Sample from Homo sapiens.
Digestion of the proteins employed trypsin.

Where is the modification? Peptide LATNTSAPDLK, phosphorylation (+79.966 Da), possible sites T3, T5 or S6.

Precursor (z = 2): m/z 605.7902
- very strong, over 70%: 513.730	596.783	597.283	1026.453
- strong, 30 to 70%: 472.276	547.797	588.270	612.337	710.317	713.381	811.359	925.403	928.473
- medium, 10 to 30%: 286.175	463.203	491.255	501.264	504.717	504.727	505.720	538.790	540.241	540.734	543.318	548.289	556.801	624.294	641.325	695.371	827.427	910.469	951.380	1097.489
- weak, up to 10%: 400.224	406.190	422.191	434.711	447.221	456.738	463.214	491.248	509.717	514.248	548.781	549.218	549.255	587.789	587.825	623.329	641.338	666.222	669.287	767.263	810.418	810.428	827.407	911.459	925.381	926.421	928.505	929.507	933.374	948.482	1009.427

Checked against b5 at 501.264 and y6 at 710.317: S6 fits, no fit for T5. When tested against y6 at 710.317, y7 at 811.359 and y8 at 925.403, the placement at S6 holds and the placement at T3 does not. site: S6 | peptide: LATNTS(+79.97)APDLK.

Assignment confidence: 0.99
Interpreted peaks: 286.175 b3, 400.224 b4, 406.190 y7^2, 463.203 y8^2, 472.276 y4, 501.264 b5, 504.727 y9-18^2, 513.730 y9^2, 540.241 y10-18^2, 540.734 y10-17^2, 543.318 y5, 549.255 y10^2, 556.801 p-98^2, 596.783 p-18^2, 597.283 p-17^2, 612.337 y6-98, 641.325 b7-98, 710.317 y6, 713.381 y7-98, 811.359 y7, 827.427 y8-98, 925.403 y8, 928.473 y9-98, 933.374 b9-18, 951.380 b9, 1009.427 y9-17, 1026.453 y9, 1097.489 y10